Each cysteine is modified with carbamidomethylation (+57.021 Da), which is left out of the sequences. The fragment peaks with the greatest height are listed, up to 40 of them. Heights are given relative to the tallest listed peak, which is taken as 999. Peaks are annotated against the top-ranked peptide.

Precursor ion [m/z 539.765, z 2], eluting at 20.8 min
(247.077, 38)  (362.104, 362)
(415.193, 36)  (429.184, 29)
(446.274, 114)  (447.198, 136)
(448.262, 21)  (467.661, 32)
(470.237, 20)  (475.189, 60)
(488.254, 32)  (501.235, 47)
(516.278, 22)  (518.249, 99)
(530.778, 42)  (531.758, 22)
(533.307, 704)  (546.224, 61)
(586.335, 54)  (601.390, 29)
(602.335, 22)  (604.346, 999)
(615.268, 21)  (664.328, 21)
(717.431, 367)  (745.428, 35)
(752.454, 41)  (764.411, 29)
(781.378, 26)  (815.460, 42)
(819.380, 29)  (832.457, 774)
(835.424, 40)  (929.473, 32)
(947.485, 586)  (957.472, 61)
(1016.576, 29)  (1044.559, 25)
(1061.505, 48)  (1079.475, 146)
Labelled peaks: 446.274 -> y4, 533.307 -> y5, 604.346 -> y6, 717.431 -> y7, 832.457 -> y8, 947.485 -> y9, 247.077 -> b2, 362.104 -> b3, 475.189 -> b4, 546.224 -> b5, 516.278 -> y5-17, 586.335 -> y6-18, 929.473 -> y9-18
Top candidate: MDDLASGLTR
Est. probability: 0.99
Elemental formula: C43H75N13O17S; Cleavages seen: 6 of 9; Protein: Long-chain-fatty-acid--CoA ligase (AM587_10008701, W2IPW8); Position in protein: 100-109; Residues the ladder does not order: G7-R10

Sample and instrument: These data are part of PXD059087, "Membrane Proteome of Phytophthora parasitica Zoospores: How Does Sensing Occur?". Taxon: Phytophthora nicotianae. Sample conditions: material: zoospore flagella membrane fraction; time: zoospore stage; medium: V8 liquid medium, then 2% water agar for 7 days, zoospores released in water; extract: membrane-enriched (Mem-PER), SDS-PAGE gel band in-gel tryptic digest. Proteolysis: trypsin. Instrument | timsTOF Pro.